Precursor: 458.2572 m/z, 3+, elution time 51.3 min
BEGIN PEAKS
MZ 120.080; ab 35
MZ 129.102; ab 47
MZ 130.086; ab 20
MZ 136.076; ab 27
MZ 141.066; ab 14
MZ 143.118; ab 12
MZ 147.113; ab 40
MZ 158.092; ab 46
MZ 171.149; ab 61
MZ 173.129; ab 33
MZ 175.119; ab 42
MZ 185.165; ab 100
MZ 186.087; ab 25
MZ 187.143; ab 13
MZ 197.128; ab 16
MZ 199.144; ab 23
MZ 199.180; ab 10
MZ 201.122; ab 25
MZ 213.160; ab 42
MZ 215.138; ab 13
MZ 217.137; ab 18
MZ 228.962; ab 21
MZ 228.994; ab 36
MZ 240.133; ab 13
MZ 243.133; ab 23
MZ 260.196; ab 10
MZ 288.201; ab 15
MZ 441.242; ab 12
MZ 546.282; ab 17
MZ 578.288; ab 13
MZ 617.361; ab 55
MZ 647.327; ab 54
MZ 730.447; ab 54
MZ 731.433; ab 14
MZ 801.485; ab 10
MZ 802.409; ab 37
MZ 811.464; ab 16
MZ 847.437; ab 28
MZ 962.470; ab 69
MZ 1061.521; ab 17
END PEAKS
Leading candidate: LVVVDSITSHFR
Certainty: high
PTMs: none; Chemical formula: C62H101N17O18; Calculated monoisotopic mass: 1371.7510 Da; Error: -0.9 ppm; Backbone bonds with an ion: 6 of 11; Stretches of unproven order: L1-V2, S6-I7, S9-F11
Fragment ions:
BEGIN PEAKS
MZ 120.080; ab 35; label imm F
MZ 129.102; ab 47; label none
MZ 130.086; ab 20; label none
MZ 136.076; ab 27; label none
MZ 141.066; ab 14; label none
MZ 143.118; ab 12; label none
MZ 147.113; ab 40; label none
MZ 158.092; ab 46; label y1-NH3
MZ 171.149; ab 61; label none
MZ 173.129; ab 33; label none
MZ 175.119; ab 42; label y1
MZ 185.165; ab 100; label a2
MZ 186.087; ab 25; label none
MZ 187.143; ab 13; label none
MZ 197.128; ab 16; label none
MZ 199.144; ab 23; label none
MZ 199.180; ab 10; label none
MZ 201.122; ab 25; label none
MZ 213.160; ab 42; label b2
MZ 215.138; ab 13; label none
MZ 217.137; ab 18; label none
MZ 228.962; ab 21; label none
MZ 228.994; ab 36; label none
MZ 240.133; ab 13; label none
MZ 243.133; ab 23; label none
MZ 260.196; ab 10; label none
MZ 288.201; ab 15; label none
MZ 441.242; ab 12; label none
MZ 546.282; ab 17; label y4
MZ 578.288; ab 13; label none
MZ 617.361; ab 55; label none
MZ 647.327; ab 54; label y5
MZ 730.447; ab 54; label none
MZ 731.433; ab 14; label none
MZ 801.485; ab 10; label none
MZ 802.409; ab 37; label none
MZ 811.464; ab 16; label none
MZ 847.437; ab 28; label y7
MZ 962.470; ab 69; label y8
MZ 1061.521; ab 17; label none
END PEAKS

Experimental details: Enzyme used for proteolysis: trypsin. Measured on Orbitrap Exploris 480 (HCD).